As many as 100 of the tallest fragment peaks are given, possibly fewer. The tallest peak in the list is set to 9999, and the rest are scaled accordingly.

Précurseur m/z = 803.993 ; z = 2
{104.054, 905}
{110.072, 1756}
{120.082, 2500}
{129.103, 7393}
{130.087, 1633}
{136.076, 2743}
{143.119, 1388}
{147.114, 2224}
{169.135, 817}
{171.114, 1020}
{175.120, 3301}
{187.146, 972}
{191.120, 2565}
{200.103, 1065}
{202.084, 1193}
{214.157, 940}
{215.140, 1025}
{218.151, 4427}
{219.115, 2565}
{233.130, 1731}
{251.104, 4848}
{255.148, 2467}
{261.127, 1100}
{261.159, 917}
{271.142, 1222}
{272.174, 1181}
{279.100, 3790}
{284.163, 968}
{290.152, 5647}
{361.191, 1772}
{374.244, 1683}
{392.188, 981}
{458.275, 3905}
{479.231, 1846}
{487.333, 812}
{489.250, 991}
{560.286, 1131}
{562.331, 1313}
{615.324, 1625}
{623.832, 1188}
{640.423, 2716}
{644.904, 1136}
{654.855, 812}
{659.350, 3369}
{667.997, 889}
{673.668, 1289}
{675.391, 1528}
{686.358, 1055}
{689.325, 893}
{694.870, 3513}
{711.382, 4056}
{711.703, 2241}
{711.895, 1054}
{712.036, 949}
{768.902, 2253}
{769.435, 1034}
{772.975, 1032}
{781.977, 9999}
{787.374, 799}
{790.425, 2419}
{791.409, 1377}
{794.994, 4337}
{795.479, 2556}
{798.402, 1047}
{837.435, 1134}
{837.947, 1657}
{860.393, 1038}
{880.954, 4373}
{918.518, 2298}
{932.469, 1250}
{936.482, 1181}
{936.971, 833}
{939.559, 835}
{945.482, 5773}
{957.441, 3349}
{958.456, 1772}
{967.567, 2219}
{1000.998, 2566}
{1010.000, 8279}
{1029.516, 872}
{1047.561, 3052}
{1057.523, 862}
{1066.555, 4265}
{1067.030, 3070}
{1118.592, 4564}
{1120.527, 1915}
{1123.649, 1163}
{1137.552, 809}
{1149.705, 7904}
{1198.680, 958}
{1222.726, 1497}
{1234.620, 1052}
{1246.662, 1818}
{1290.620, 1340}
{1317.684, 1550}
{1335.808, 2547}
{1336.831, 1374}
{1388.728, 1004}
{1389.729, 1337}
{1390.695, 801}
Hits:
#1 TTVRPIGIEVGVLPR | 0.99
Share of listed intensity explained: 18% | Cleavages seen: 7 of 14 | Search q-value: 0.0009 | Source protein: Polyribonucleotide nucleotidyltransferase (pnp, A0A4V0YQN0) | Residues: 328-342 | Order not shown by the fragments: T1-R4, P5-I6, G7-E9, V10-G11
Labelled peaks: 1149.705 = y11, 794.994 = parent-H2O++, 458.275 = b4, 175.120 = y1, 640.423 = y6, 795.479 = parent-NH3++, 1335.808 = b13, 255.148 = y2-NH3, 967.567 = b9, 1222.726 = b12, 562.331 = b11++, 272.174 = y2, 1123.649 = b11, 284.163 = b3-H2O, 939.559 = y9

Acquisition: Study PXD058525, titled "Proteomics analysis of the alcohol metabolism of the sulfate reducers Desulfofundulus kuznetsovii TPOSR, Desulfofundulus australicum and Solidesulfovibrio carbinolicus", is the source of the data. Sample conditions: material: cells; genotype: wild type; treatment: electron donor: methanol; dose: 20 mM; medium: sulfate basal medium with cobalt and vitamin B12; time: mid-exponential phase. For digestion, trypsin was used. Measured on Orbitrap Exploris 480 (HCD).